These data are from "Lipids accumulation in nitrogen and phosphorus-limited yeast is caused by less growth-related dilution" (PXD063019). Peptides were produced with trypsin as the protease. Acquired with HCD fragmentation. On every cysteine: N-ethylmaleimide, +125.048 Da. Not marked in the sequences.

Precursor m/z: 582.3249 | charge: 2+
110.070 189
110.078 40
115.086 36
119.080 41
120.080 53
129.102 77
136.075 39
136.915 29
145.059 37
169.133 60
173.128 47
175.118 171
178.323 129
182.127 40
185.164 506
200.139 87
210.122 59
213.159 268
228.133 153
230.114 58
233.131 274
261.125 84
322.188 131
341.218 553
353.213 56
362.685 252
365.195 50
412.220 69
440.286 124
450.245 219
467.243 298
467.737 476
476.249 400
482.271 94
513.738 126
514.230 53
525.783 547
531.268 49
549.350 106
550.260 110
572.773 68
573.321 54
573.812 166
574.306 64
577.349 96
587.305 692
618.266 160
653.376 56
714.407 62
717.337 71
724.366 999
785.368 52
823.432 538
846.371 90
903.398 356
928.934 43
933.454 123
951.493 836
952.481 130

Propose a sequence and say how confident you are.
IVQVHHQFR (99%)

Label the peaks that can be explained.
y5 = 724.366, y7 = 951.493, y4 = 587.305, b3 = 341.218, y8^2 = 525.783, y6 = 823.432, a2 = 185.164, y7-17^2 = 467.737, y7^2 = 476.249, b2 = 213.159, y5^2 = 362.685, y3 = 450.245, imm. H = 110.070, y1 = 175.118, prec-17^2 = 573.812, VQ internal = 228.133, y2 = 322.188, b4 = 440.286, a5 = 549.350, b5 = 577.349, VQ-28 internal = 200.139, y6^2 = 412.220, b6 = 714.407, prec-18^2 = 573.321, imm. F = 120.080, QVH internal = 365.195

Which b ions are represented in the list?
b2, b3, b4, b5 and b6.

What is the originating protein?
Ammonium-dependent carbamoyl phosphate synthetase (RHTO0S_01e12508g, A0A061AEN9, Rhodotorula toruloides), residues 544 to 552 (shared; other genes: 2).

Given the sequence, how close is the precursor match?
m/z (calc) = 582.3253; error = -0.6 ppm.

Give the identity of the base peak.
m/z 724.366 is assigned as y5, that is, the last 5 residues (HHQFR), charge 1+.